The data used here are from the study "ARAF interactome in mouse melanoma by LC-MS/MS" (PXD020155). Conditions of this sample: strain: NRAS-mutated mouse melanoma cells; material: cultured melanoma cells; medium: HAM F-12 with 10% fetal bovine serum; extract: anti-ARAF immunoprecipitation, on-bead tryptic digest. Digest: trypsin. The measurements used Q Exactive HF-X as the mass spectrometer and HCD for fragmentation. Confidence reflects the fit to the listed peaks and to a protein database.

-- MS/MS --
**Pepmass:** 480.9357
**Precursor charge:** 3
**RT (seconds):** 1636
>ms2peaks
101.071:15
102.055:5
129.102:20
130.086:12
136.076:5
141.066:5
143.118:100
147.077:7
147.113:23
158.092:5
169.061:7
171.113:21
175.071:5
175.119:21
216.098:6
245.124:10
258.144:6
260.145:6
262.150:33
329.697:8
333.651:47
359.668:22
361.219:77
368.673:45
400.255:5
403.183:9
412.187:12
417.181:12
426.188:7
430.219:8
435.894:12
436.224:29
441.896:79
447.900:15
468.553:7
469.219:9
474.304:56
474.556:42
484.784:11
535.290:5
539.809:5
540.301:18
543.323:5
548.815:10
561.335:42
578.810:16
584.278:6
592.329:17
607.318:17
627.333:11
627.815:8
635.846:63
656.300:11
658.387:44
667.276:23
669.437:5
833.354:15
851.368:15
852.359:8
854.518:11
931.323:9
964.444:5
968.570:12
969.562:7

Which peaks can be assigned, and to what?
101.071 = immonium Q, 129.102 = y1-H2O, 130.086 = y1-NH3, 143.118 = a2, 147.113 = y1, 171.113 = b2, 258.144 = b3, 400.255 = y4, 484.784 = y9^2+, 540.301 = y10-NH3^2+, 548.815 = y10^2+, 592.329 = y11^2+, 627.333 = y12-NH3^2+, 635.846 = y12^2+, 669.437 = y6, 854.518 = y8, 968.570 = y9

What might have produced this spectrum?
GLSSQNGQLRGPVK
Estimated confidence: 0.99

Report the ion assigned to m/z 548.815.
At m/z 548.815 the ion is y10^2+, which denotes the last 10 residues (QNGQLRGPVK), charge 2+.

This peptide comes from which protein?
Probable ATP-dependent RNA helicase DDX6 (Ddx6, P54823), residues 13 to 26.

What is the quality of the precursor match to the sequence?
The deviation from the calculated m/z of 480.9354 is +0.6 ppm.

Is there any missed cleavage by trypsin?
The peptide has 1, after R10.